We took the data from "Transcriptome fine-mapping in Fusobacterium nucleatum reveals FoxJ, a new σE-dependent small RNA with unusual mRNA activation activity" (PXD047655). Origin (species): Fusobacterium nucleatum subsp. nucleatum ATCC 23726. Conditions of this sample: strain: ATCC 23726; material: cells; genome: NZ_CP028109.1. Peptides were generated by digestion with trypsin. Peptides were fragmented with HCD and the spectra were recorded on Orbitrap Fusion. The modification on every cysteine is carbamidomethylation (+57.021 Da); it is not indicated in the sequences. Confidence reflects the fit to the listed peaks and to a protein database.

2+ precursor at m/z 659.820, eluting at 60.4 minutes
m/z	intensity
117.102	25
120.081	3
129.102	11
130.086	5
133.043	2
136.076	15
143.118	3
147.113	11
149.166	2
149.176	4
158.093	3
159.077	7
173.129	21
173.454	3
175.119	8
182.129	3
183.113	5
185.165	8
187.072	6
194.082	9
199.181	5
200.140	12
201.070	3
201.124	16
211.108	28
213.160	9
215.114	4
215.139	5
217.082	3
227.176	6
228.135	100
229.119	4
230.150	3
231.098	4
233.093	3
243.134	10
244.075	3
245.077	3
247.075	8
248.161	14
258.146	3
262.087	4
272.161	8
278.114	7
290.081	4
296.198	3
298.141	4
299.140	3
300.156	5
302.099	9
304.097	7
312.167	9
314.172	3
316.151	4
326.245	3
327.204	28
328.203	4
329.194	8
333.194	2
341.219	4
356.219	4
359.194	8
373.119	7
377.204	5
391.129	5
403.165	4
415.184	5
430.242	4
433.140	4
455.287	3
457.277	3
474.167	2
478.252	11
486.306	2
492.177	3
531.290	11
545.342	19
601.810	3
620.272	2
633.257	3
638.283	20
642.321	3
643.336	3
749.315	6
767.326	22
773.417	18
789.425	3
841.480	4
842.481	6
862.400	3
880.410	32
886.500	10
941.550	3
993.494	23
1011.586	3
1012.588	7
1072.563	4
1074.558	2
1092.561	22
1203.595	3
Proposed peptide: MN(deam)GELIETTPGR
Probability: 90%
Monoisotopic mass: 1317.6235 Da
Cleavages seen: 8 of 11
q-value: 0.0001
From protein: DNA-directed RNA polymerase subunit beta' (rpoC, Q8RHI7)
Neutral mass: 1317.625 Da
Peak identities: y7 = 773.417 | y5 = 531.290 | y8 = 886.500 | y3-NH3 = 312.167 | y1 = 175.119 | y3 = 329.194 | b2 = 247.075 | b3 = 304.097 | b4 = 433.140 | y10 = 1072.563 | y2-NH3 = 215.114 | y4 = 430.242 | y1-NH3 = 158.093 | y6-H2O = 642.321